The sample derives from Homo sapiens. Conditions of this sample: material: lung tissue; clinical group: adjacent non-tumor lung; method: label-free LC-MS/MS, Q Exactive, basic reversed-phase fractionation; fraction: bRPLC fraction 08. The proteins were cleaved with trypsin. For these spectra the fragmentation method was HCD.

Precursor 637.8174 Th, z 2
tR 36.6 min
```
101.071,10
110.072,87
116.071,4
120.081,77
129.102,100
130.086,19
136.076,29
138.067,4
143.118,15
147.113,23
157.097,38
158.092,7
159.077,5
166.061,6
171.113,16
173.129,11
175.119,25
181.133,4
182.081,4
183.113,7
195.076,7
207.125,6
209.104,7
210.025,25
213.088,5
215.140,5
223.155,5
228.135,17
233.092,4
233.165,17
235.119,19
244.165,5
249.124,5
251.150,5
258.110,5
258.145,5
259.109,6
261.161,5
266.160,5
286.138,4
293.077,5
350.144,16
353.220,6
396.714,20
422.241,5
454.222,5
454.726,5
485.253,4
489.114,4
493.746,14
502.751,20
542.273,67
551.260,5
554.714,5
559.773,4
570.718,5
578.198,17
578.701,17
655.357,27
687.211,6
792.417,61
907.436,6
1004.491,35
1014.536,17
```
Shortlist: {"[Carbamyl]-INPDHIGFYR": "99%"}
Mods: carbamylation on the N-terminus
Precursor mass error: -0.1 ppm
Share of listed intensity explained: 68%
Bonds covered: 8 of 9
Protein match: Glutamyl aminopeptidase (ENPEP, Q07075)
Location: 619-628
Precursor neutral mass: 1273.620 Da
Order not shown by the fragments: F8-Y9
What each peak is:
```
101.071,10 (?)
110.072,87 (H immonium)
116.071,4 (?)
120.081,77 (F immonium)
129.102,100 (a1)
130.086,19 (?)
136.076,29 (Y immonium)
138.067,4 (?)
143.118,15 (internal IG-CO)
147.113,23 (?)
157.097,38 (b1)
158.092,7 (y1-NH3)
159.077,5 (?)
166.061,6 (?)
171.113,16 (internal IG)
173.129,11 (?)
175.119,25 (y1)
181.133,4 (?)
182.081,4 (?)
183.113,7 (?)
195.076,7 (?)
207.125,6 (?)
209.104,7 (?)
210.025,25 (?)
213.088,5 (internal PD)
215.140,5 (?)
223.155,5 (internal HI-CO)
228.135,17 (?)
233.092,4 (?)
233.165,17 (?)
235.119,19 (?)
244.165,5 (?)
249.124,5 (?)
251.150,5 (internal HI)
258.110,5 (?)
258.145,5 (?)
259.109,6 (?)
261.161,5 (?)
266.160,5 (?)
286.138,4 (?)
293.077,5 (?)
350.144,16 (internal PDH)
353.220,6 (?)
396.714,20 (y6²⁺)
422.241,5 (?)
454.222,5 (y7²⁺)
454.726,5 (y7²⁺ 13C)
485.253,4 (y3)
489.114,4 (?)
493.746,14 (y8-H2O²⁺)
502.751,20 (y8²⁺)
542.273,67 (y4)
551.260,5 (y9-NH3²⁺)
554.714,5 (?)
559.773,4 (y9²⁺)
570.718,5 (?)
578.198,17 (?)
578.701,17 (?)
655.357,27 (y5)
687.211,6 (?)
792.417,61 (y6)
907.436,6 (y7)
1004.491,35 (y8)
1014.536,17 (?)
```